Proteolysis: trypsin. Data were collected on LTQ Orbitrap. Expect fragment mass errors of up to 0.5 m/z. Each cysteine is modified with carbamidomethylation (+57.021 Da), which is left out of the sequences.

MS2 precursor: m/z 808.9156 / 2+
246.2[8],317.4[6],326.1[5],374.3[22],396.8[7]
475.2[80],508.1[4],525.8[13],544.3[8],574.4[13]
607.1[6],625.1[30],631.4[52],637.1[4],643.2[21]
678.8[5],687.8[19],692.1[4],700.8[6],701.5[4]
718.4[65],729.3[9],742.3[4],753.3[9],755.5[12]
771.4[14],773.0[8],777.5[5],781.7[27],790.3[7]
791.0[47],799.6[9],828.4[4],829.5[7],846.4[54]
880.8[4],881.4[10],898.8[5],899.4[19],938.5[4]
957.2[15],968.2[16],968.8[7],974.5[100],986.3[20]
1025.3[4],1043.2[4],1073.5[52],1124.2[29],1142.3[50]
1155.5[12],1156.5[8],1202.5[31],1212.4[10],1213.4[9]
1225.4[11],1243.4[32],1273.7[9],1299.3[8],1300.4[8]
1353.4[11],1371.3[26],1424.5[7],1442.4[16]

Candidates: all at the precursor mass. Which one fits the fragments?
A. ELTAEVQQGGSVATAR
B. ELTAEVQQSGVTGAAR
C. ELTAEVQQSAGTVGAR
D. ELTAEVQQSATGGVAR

B
Matches (b and y ions) = 15 for A, 25 for B, 17 for C and 17 for D.

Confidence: very high
Peaks accounted for:
mz,ion
246.2,y_2
317.4,y_3
326.1,b_3-H2O
374.3,y_4
475.2,y_5
544.3,b_5
574.4,y_6
625.1,b_6-H2O
631.4,y_7
643.2,b_6
678.8,y_14-H2O^2
687.8,y_14^2
701.5,y_8-NH3
718.4,y_8
753.3,b_7-H2O
771.4,b_7
799.6,precursor-H2O^2
828.4,y_9-H2O
829.5,y_9-NH3
846.4,y_9
881.4,b_8-H2O
899.4,b_8
974.5,y_10
986.3,b_9
1025.3,b_10-H2O
1073.5,y_11
1142.3,b_11
1202.5,y_12
1225.4,b_12-H2O
1243.4,b_12
1273.7,y_13
1424.5,b_15-H2O
1442.4,b_15